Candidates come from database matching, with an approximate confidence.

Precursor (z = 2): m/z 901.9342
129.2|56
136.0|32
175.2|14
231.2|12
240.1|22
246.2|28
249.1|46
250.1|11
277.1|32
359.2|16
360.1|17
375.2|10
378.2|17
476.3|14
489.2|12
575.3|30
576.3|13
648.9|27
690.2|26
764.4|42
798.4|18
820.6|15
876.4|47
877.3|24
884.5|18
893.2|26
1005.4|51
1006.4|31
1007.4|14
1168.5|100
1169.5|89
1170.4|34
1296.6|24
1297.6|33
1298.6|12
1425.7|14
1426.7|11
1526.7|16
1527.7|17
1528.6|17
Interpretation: YLTEKYEWDVTEAR
P(correct): 0.99
Runners-up: n/a
PTMs: none; Formula: C82H119N19O27; Bond coverage: 13 of 13; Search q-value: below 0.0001; Measured neutral mass: 1801.854 Da
Peak annotations:
  1168.5 y9
  1169.5 y9 isotope
  1005.4 y8
  876.4 y7
  249.1 a2
  277.1 b2
  1006.4 y8 isotope
  575.3 y5
  246.2 y2
  648.9 y10^2+
  690.2 y6
  893.2 prec-H2O^2+
  1296.6 y10
  877.3 y7 isotope
  798.4 b6
  360.1 b3-H2O
  1527.7 y12 isotope
  378.2 b3
  1526.7 y12
  820.6 y13^2+
  175.2 y1
  476.3 y4
  1425.7 y11
  576.3 y5 isotope
  489.2 b4-H2O
  1426.7 y11 isotope
  375.2 y3

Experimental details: The sample analysed here came from Xenopus laevis. Conditions of this sample: material: egg extract; extract: biotinylated H3.3 N-terminal tail peptide pull-down, streptavidin beads. The digestion used trypsin. Acquisition: HCD on Orbitrap Fusion. Expect fragment mass errors of up to 0.5 m/z.